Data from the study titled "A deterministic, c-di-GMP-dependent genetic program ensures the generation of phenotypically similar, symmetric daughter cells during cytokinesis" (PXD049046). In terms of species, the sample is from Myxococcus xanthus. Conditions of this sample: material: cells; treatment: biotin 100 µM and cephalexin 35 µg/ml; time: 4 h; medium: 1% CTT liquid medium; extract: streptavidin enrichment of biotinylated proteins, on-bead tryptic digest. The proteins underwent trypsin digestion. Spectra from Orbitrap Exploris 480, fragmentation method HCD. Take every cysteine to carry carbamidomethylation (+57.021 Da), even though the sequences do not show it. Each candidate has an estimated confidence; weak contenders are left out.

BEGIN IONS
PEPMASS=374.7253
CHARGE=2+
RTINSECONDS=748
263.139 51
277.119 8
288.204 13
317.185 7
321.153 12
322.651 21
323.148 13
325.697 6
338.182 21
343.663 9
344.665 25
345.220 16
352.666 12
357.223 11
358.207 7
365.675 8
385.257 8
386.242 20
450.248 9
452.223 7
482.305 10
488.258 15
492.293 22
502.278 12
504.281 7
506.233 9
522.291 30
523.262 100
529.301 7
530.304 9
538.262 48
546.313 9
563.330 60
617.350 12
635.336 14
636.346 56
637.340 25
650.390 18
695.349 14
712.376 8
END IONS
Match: GKAFGIR, 0.98
Mods: none
Formula: C34H57N11O8
Share of listed intensity explained: 16%
Bond coverage: 4 of 6
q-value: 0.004
Neutral mass: 747.436 Da
Peaks accounted for: 563.330 y5 | 492.293 y4 | 345.220 y3 | 288.204 y2 | 546.313 y5-17